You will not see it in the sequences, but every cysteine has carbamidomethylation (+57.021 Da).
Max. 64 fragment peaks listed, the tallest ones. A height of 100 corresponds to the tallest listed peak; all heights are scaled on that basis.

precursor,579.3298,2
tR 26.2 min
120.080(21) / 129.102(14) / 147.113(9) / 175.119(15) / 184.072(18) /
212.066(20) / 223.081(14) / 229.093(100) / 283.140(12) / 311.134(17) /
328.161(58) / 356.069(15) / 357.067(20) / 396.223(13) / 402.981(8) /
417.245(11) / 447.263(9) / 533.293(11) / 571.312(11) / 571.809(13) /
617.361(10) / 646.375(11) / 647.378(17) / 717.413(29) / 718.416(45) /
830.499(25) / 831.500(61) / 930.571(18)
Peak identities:
y1 +K: 147.113
y5: 533.293
y6 +L: 646.375
y7 +A: 717.413
y8 +L: 830.499
b2 +NN: 229.093
b3 +V: 328.161
y1-H2O: 129.102
b2-NH3: 212.066
b3-NH3: 311.134
Candidates:
#1 NNVLALSDLAK, confident
Modifications: none
Elemental formula: C50H88N14O17
Calculated mass: 1156.6452 Da
Precursor mass error: -0.1 ppm
Matched intensity: 47%
Measured neutral mass: 1156.645 Da
Residues the ladder does not order: S7-A10

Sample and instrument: Sample conditions: material: biological traces on historical clothing; extract: SDS-PAGE single band, trypsin digest. For digestion, trypsin was used. Instrument of acquisition: Orbitrap Astral.